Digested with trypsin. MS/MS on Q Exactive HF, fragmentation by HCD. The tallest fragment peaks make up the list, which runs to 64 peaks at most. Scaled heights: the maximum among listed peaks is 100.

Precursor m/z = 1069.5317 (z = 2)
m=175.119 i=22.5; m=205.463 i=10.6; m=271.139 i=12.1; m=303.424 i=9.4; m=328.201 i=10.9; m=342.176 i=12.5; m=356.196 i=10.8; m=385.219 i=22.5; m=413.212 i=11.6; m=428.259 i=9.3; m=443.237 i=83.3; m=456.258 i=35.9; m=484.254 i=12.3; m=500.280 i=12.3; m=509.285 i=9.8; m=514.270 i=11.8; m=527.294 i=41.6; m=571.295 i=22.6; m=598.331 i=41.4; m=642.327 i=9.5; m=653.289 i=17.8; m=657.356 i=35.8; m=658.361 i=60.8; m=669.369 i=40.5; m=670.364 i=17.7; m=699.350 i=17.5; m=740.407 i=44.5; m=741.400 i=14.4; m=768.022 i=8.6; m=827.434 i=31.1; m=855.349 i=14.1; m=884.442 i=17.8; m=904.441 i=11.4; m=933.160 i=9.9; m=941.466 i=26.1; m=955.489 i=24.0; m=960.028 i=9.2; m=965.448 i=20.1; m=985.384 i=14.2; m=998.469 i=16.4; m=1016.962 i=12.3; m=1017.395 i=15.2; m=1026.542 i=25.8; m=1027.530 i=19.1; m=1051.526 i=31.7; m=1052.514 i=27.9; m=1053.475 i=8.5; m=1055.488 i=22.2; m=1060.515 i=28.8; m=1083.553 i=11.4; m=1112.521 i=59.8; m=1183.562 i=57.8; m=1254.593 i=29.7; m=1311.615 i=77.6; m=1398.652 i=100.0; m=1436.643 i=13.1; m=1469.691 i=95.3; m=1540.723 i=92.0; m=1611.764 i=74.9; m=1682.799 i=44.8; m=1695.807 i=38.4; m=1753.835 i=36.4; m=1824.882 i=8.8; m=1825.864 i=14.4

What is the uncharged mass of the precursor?
The neutral mass is 2137.049 Da, from (m/z − 1.00728) × 2.

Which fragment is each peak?
y1 +R at 175.12, y5 at 443.24, y6 +A at 514.27, y7 +G at 571.30, y8 +A at 642.33, y9 +G at 699.35, y13 at 941.47, y14 +G at 998.47, y15 +G at 1055.49, y16 +G at 1112.52, y17 +A at 1183.56, y18 +A at 1254.59, y20 +SG at 1398.65, y21 +A at 1469.69, y22 +A at 1540.72, y23 +A at 1611.76, y24 +A at 1682.80, y25 +A at 1753.84, y26 +A at 1824.88, b5 at 385.22, b6 +A at 456.26, b7 +A at 527.29, b8 +A at 598.33, b9 +A at 669.37, b10 +A at 740.41, b11 +S at 827.43, b13 +GA at 955.49, b14 +A at 1026.54, b15 +G at 1083.55, b25 at 1695.81, y26-17^2 at 904.44, b7-18 at 509.29, a6 at 428.26, prec-18^2 at 1060.52, int GAAA at 271.14, int KGAA at 328.20

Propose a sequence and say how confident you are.
GKGAAAAAAASGAAGGGGGGAGAGAPGGGR (99%)

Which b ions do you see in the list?
b5, b6, b7, b8, b9, b10, b11, b13, b14, b15 and b25.

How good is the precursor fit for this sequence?
+5.4 ppm, based on a calculated m/z of 1069.5259.